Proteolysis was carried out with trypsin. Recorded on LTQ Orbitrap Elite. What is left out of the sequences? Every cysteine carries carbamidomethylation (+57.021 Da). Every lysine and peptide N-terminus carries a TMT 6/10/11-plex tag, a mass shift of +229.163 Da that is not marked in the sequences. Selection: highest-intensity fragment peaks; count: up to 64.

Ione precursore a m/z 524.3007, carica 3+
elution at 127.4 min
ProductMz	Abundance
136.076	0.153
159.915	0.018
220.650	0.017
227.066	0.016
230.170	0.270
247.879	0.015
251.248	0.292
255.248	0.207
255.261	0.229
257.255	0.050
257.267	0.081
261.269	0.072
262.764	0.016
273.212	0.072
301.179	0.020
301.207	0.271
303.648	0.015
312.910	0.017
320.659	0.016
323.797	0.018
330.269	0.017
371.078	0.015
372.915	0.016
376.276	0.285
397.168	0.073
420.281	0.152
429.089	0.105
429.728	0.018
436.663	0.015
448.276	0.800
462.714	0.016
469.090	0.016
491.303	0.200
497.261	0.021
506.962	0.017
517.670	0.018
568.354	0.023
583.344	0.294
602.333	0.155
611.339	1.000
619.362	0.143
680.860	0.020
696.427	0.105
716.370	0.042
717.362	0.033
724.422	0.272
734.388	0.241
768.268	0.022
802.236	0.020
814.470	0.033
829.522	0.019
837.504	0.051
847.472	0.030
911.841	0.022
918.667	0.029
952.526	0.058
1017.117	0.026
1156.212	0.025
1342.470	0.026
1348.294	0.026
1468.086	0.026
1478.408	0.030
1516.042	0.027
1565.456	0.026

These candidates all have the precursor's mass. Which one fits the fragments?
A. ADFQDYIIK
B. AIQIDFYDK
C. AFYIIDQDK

Candidate C.

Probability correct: 99%
Peak annotations:
376.276,y1
491.303,y2
619.362,y3
734.388,y4
847.472,y5
301.207,b1
448.276,b2
611.339,b3
724.422,b4
837.504,b5
952.526,b6
602.333,y3-NH3
301.179,y3-H2O 2+
717.362,y4-NH3
273.212,a1
420.281,a2
583.344,a3
696.427,a4
136.076,immonium Y
230.170,cleaved tag